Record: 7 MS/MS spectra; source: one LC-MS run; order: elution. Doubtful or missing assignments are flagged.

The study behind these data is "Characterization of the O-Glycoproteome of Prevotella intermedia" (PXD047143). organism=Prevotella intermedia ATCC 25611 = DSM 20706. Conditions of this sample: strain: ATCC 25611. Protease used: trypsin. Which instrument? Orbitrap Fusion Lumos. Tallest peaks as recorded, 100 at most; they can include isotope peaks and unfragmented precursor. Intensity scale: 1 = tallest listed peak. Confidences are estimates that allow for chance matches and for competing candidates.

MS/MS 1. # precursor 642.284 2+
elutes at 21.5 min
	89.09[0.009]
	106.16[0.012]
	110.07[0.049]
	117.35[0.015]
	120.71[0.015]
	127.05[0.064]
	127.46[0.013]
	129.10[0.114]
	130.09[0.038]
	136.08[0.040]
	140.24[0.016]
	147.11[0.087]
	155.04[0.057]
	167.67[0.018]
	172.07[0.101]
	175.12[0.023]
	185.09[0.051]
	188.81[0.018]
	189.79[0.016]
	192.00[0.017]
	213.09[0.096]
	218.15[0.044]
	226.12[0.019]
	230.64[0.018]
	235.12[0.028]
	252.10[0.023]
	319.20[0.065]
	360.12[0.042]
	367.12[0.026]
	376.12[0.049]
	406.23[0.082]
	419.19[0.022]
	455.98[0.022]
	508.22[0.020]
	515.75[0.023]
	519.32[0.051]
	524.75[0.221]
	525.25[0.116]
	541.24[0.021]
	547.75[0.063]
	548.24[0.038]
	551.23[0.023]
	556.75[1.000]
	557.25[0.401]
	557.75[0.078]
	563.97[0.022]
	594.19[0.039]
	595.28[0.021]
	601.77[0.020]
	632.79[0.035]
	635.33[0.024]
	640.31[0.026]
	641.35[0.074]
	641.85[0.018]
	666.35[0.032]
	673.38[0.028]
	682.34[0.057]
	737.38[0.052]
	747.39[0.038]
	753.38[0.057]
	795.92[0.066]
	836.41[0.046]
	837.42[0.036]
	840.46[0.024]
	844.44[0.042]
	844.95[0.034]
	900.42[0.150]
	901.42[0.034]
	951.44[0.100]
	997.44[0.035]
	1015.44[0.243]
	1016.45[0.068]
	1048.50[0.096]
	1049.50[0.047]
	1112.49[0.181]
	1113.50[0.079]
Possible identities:
#1 GNPDM[Oxidation]AM[Dioxidation]LSTAK [90%]
Modifications: oxidation on M5 and dioxidation on M7; Calculated mass: 1282.5533 Da; Cleavages seen: 10 of 11
Matched peaks:
129.10,y1-H2O
130.09,y1-NH3
147.11,y1
155.04,b2-NH3
172.07,b2
185.09,internal-PD-CO
213.09,internal-PD
218.15,y2
252.10,b3-NH3
319.20,y3
360.12,internal-PDM[Oxidation]
367.12,b4-NH3
406.23,y4
508.22,y9(2+)
519.32,y5
524.75,y10-CH4SO(2+)
525.25,y10-CH4SO(2+) M+1
547.75,y10-H2O(2+)
548.24,y10-H2O(2+) M+1
556.75,y10(2+)
557.25,y10(2+) M+1
557.75,y10(2+) M+2
594.19,internal-PDM[Oxidation]AM[Dioxidation]
682.34,y6
753.38,y7
836.41,y8-CH4SO
837.42,y8-CH4SO M+1
900.42,y8
901.42,y8 M+1
951.44,y9-CH4SO
997.44,y9-H2O
1015.44,y9
1016.45,y9 M+1
1048.50,y10-CH4SO
1049.50,y10-CH4SO M+1
1112.49,y10
1113.50,y10 M+1

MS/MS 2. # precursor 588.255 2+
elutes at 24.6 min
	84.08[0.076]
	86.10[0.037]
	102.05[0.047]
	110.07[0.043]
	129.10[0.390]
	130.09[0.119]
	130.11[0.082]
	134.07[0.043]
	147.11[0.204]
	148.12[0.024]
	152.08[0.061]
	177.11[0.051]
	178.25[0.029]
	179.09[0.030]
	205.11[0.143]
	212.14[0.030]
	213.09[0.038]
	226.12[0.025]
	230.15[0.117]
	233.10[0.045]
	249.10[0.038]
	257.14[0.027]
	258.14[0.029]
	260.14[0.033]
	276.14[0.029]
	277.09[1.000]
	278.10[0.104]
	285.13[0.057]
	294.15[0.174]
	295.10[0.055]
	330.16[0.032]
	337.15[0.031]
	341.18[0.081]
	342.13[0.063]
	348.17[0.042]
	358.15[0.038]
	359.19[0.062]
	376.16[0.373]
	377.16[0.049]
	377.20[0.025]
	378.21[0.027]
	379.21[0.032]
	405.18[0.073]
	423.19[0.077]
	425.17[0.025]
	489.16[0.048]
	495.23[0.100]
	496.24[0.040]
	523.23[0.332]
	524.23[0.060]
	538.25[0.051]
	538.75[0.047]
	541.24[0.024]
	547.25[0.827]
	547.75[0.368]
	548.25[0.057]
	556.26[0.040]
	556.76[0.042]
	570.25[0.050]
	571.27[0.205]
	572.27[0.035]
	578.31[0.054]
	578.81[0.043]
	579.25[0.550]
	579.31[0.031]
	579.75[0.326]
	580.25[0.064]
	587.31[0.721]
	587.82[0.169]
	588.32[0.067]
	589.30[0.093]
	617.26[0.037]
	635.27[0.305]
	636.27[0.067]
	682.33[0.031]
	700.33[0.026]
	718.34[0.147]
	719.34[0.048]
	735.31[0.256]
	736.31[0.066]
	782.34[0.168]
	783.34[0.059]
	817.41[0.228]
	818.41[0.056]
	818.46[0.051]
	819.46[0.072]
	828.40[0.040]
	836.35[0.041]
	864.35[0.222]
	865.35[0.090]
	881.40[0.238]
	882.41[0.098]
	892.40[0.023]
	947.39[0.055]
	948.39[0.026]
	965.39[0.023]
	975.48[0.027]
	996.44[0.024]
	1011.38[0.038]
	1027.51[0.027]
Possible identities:
#1 [Acetyl]-HDVFPDEM[Oxidation]K [90%]
Modifications: acetylation on the N-terminus and oxidation on M8; Calculated mass: 1174.4965 Da; Cleavages seen: 7 of 8
Matched peaks:
84.08,immonium K-NH3
102.05,immonium E
110.07,immonium H
129.10,y1-H2O
130.09,y1-NH3
130.11,y1-H2O M+1
147.11,y1
148.12,y1 M+1
152.08,a1
213.09,internal-PD
230.15,y2-CH4SO
276.14,y2-H2O
277.09,b2-H2O
278.10,b2-H2O M+1
294.15,y2
295.10,b2
342.13,internal-PDE
359.19,y3-CH4SO
376.16,b3-H2O
377.16,b3-H2O M+1
405.18,y3-H2O
423.19,y3
489.16,internal-PDEM[Oxidation]
523.23,b4-H2O
524.23,b4-H2O M+1
541.24,b4
556.26,p-CH4SO(2+)
571.27,y5-CH4SO
572.27,y5-CH4SO M+1
579.25,p-H2O(2+)
579.75,p-H2O(2+) M+1
580.25,p-H2O(2+) M+2
617.26,y5-H2O
635.27,y5
636.27,y5 M+1
718.34,y6-CH4SO
719.34,y6-CH4SO M+1
735.31,b6-H2O
736.31,b6-H2O M+1
782.34,y6
783.34,y6 M+1
817.41,y7-CH4SO
818.41,y7-CH4SO M+1
864.35,b7-H2O
865.35,b7-H2O M+1
881.40,y7
882.41,y7 M+1
996.44,y8
1011.38,b8-H2O

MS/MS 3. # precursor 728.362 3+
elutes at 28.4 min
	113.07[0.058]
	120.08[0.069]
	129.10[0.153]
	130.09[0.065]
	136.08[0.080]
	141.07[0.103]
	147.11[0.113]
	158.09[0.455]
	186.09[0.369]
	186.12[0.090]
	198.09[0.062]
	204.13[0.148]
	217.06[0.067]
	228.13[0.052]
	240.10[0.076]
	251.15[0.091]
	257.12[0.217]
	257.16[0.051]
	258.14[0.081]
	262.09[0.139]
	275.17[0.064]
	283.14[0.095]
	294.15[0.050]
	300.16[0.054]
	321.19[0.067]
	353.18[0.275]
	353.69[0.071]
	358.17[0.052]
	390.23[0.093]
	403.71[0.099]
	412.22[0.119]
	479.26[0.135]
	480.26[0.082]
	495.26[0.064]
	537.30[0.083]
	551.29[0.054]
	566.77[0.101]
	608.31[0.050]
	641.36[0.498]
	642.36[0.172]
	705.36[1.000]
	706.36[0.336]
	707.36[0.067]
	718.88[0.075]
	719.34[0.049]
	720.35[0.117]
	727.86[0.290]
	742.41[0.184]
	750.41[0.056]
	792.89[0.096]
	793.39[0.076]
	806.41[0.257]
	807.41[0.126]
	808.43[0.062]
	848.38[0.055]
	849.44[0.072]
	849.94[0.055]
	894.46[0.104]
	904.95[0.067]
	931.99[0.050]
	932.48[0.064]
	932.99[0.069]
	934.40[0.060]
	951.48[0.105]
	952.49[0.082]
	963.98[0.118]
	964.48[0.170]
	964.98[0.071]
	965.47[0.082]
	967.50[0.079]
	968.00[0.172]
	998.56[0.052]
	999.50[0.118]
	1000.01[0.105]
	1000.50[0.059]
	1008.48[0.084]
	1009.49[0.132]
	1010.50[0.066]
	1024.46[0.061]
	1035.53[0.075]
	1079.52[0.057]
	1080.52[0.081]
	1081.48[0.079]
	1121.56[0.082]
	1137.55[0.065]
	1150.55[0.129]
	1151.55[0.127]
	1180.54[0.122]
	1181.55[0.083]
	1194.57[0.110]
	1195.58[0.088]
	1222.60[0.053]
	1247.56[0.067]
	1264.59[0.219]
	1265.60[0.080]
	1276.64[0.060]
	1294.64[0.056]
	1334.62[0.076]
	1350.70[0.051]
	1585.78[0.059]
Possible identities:
#1 NAATQIHLDADNLTPEK[Carbamidomethyl]M[Oxidation]K [90%]
Modifications: carbamidomethylation on K17 and oxidation on M18; Calculated mass: 2182.0688 Da; Cleavages seen: 15 of 18
Matched peaks:
129.10,y1-H2O
130.09,y1-NH3
147.11,y1
158.09,a2
186.09,b2
228.13,internal-NL
240.10,b3-NH3
251.15,internal-IH
257.12,b3
294.15,y2
300.16,internal-LDA
321.19,y5-CH4SO(2+)
353.18,y5(2+)
353.69,y5(2+) M+1
358.17,b4
403.71,y6(2+)
412.22,internal-PEK[Carbamidomethyl]
479.26,y3
480.26,internal-TQIH
566.77,b11-H2O(2+)
608.31,y4
641.36,y5-CH4SO
642.36,y5-CH4SO M+1
705.36,y5
706.36,y5 M+1
719.34,b7-NH3
742.41,y6-CH4SO
792.89,y13(2+)
793.39,y13(2+) M+1
806.41,y6
807.41,y6 M+1
904.95,y15-NH3(2+)
931.99,y16-CH4SO(2+)
963.98,y16(2+)
964.48,b9
967.50,y17-CH4SO(2+)
968.00,y17-CH4SO(2+) M+1
999.50,y17(2+)
1000.01,y17(2+) M+1
1035.53,b10
1150.55,b11
1151.55,b11 M+1
1247.56,b12-NH3
1264.59,b12
1265.60,b12 M+1
1334.62,y11

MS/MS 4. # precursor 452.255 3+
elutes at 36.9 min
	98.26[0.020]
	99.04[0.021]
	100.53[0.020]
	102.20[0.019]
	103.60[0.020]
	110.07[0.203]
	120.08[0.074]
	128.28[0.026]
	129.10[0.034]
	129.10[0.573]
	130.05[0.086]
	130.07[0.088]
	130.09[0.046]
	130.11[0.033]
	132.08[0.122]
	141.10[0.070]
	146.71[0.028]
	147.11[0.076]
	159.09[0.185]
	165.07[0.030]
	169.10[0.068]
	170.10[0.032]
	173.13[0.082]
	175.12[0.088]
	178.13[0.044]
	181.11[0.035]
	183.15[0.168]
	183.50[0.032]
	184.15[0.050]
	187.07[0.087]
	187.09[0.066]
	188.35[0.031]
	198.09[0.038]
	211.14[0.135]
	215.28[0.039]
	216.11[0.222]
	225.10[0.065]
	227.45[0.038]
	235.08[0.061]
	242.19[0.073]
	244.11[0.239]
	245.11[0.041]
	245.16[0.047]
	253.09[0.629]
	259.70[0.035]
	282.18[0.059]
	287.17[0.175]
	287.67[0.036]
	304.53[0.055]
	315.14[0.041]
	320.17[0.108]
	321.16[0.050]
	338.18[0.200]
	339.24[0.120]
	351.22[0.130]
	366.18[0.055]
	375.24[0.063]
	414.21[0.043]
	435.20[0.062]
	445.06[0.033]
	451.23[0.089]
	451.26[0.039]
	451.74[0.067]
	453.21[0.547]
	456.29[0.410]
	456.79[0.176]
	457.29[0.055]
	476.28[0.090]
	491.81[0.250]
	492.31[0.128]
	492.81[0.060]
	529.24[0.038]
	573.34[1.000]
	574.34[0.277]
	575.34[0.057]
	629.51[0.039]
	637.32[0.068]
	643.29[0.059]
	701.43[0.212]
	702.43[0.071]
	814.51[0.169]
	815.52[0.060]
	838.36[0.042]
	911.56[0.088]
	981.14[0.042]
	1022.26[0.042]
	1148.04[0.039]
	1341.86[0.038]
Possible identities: not identified

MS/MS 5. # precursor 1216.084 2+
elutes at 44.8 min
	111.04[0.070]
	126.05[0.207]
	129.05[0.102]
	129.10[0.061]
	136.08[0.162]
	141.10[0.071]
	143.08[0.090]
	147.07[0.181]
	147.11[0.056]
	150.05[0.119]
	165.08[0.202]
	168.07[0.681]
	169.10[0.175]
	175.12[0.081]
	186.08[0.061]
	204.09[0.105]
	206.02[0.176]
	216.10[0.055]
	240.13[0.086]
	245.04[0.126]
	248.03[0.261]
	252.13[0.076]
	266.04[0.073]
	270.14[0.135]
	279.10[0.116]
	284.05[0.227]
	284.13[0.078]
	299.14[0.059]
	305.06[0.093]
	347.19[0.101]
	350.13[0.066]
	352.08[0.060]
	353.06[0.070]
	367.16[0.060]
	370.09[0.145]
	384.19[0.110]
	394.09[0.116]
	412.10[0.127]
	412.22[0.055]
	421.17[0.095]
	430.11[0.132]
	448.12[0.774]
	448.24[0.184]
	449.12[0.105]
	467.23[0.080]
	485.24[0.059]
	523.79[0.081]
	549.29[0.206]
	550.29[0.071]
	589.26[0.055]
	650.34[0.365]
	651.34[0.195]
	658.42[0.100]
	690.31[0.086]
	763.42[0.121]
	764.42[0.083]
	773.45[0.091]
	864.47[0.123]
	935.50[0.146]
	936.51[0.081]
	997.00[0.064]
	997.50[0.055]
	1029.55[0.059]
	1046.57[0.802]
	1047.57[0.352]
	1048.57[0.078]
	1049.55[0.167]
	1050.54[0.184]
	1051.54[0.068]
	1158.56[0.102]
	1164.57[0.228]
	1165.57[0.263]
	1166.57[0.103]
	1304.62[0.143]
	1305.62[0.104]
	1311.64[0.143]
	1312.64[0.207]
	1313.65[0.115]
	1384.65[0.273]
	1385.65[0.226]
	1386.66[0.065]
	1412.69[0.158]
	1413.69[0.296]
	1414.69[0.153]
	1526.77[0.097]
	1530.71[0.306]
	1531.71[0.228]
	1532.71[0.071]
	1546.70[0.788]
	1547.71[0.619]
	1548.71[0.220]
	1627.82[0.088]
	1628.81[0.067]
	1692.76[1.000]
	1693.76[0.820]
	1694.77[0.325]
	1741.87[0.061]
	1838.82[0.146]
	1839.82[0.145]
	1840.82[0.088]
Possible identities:
#1 AAYDPATN[Deamidated]TLTFDNATITTTAEK [30%]
#2 AAYDPATNTLTFDN[Deamidated]ATITTTAEK [15%]
#3 other [55%]
These differ only in where the modification sits.
Matched peaks, assuming the first:
129.10,y1-H2O
136.08,immonium Y
143.08,b2
147.11,y1
252.13,internal-PAT-H2O
270.14,internal-PAT
284.13,internal-DPA
347.19,y3
350.13,internal-AYD
421.17,b4
448.24,y4
549.29,y5
550.29,y5 M+1
589.26,b6
650.34,y6
651.34,y6 M+1
690.31,b7
763.42,y7
764.42,y7 M+1
864.47,y8
935.50,y9
936.51,y9 M+1
1049.55,y10
1050.54,y10 M+1
1051.54,y10 M+2
1164.57,y11
1165.57,y11 M+1
1166.57,y11 M+2
1311.64,y12
1312.64,y12 M+1
1313.65,y12 M+2
1412.69,y13

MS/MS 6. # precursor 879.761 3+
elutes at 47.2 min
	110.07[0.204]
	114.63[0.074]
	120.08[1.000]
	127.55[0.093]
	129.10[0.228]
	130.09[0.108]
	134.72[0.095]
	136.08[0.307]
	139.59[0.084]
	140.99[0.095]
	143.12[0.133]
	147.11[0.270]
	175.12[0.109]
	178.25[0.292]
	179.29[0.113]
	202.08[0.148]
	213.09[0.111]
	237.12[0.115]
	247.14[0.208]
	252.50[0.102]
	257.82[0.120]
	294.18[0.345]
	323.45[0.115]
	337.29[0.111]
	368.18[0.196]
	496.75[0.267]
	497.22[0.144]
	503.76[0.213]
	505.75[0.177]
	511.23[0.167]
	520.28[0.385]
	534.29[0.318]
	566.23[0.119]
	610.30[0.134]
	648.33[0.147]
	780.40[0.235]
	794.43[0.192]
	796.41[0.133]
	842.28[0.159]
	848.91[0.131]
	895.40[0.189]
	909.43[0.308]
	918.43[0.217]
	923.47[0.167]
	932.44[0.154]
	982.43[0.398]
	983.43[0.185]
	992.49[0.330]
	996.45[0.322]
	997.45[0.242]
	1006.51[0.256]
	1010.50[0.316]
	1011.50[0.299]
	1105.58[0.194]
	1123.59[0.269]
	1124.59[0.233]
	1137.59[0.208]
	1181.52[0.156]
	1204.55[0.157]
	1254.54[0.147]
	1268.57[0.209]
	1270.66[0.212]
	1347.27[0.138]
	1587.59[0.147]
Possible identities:
#1 VMHELGIETLFVSNASGGM[Oxidation]NPE[Methyl]FK [75%]
#2 other [25%]
Matched peaks:
110.07,immonium H
120.08,immonium F
129.10,y1-H2O
130.09,y1-NH3
147.11,y1
202.08,internal-SN
247.14,internal-FV
294.18,y2
368.18,b3
496.75,b9-H2O(2+)
497.22,b4
505.75,b9(2+)
511.23,internal-MHEL
534.29,y4
610.30,b5
648.33,y5
780.40,b7
909.43,y8
932.44,y9-CH4SO
992.49,b9-H2O
996.45,y9
997.45,y9 M+1
1010.50,b9
1011.50,b9 M+1
1105.58,b10-H2O
1123.59,b10
1124.59,b10 M+1
1181.52,y11
1268.57,y12
1270.66,b11

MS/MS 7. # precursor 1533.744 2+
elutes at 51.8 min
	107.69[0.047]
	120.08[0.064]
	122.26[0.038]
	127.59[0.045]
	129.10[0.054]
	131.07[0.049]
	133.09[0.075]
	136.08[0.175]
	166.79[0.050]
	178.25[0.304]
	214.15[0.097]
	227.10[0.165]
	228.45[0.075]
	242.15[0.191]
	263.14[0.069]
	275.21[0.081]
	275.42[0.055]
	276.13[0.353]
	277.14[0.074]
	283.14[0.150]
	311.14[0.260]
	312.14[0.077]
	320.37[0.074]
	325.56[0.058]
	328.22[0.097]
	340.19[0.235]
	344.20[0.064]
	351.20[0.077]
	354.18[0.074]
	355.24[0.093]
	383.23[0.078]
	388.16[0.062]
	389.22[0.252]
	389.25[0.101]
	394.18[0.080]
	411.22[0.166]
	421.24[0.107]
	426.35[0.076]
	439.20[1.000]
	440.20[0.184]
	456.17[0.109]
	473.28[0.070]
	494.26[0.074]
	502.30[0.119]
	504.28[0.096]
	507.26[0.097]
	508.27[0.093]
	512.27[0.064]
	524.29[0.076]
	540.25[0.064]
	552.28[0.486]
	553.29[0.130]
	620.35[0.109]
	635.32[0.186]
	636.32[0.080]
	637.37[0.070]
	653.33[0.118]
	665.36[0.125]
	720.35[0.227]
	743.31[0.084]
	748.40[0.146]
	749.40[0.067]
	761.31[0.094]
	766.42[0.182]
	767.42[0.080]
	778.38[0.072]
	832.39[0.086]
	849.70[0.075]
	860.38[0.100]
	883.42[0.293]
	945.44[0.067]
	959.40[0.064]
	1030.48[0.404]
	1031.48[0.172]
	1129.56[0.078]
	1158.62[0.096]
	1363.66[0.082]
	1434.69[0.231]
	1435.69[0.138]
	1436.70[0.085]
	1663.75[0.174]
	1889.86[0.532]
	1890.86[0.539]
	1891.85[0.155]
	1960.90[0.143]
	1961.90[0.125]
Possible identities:
#1 YFQLLTPELAPEGGDASFVFYSEDNKK selected as M+1 [99%]
Modifications: none; Calculated mass: 3064.4706 Da; Cleavages seen: 17 of 26
Matched peaks:
120.08,immonium F
129.10,y1-H2O
136.08,immonium Y
214.15,internal-QL-CO
227.10,internal-PE
242.15,internal-QL
275.21,y2
276.13,internal-FQ
277.14,internal-FQ M+1
283.14,a2
311.14,b2
312.14,b2 M+1
328.22,internal-LLT
340.19,internal-PEL
355.24,internal-QLL
389.22,internal-FQL
389.25,y3
411.22,internal-PELA
439.20,b3
440.20,b3 M+1
456.17,internal-PEGGD
502.30,internal-FQLL
504.28,y4
524.29,a4
552.28,b4
553.29,b4 M+1
637.37,a5
665.36,b5
720.35,y6
748.40,b6-H2O
749.40,b6-H2O M+1
766.42,b6
767.42,b6 M+1
832.39,y15(2+)
883.42,y7
945.44,y17(2+)
1030.48,y8
1031.48,y8 M+1
1129.56,y9
1158.62,b10-H2O
1363.66,y11
1434.69,y12
1435.69,y12 M+1
1436.70,y12 M+2
1663.75,y15
1889.86,y17
1890.86,y17 M+1
1891.85,y17 M+2
1960.90,y18
1961.90,y18 M+1